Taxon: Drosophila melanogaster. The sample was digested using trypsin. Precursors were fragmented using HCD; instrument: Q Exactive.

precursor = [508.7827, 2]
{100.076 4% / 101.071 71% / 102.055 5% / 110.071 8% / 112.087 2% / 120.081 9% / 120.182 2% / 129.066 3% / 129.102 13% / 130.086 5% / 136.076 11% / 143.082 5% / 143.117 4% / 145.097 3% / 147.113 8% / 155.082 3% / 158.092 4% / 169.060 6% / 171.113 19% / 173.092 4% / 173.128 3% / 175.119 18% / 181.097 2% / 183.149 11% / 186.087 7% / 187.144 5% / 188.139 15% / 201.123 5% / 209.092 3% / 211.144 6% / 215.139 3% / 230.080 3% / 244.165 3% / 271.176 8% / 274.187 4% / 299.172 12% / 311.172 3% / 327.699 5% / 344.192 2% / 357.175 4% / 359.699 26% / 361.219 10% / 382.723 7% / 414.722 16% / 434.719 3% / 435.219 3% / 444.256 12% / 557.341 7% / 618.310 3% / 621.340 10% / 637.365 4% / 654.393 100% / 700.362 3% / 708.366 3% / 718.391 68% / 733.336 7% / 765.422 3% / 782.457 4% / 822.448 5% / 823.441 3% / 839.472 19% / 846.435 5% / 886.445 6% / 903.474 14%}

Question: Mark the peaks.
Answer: Imm-Q (101.071), Imm-R-17 (112.087), a2 (143.117), y1-17 (158.092), b2 (171.113), y1 (175.119), a3 (271.176), y2 (274.187), b3 (299.172), y5^2 (311.172), y6-64^2 (327.699), y3-17 (344.192), y6^2 (359.699), y3 (361.219), y7-18^2 (414.722), y4-64 (444.256), y5-64 (557.341), y5 (621.340), y6-64 (654.393), y6 (718.391), y8-64 (839.472), y8-17 (886.445), y8 (903.474)

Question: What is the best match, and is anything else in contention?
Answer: IGQPIM(+15.99)SVR
ID confidence: 99%

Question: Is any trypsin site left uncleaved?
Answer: Missed cleavages: none.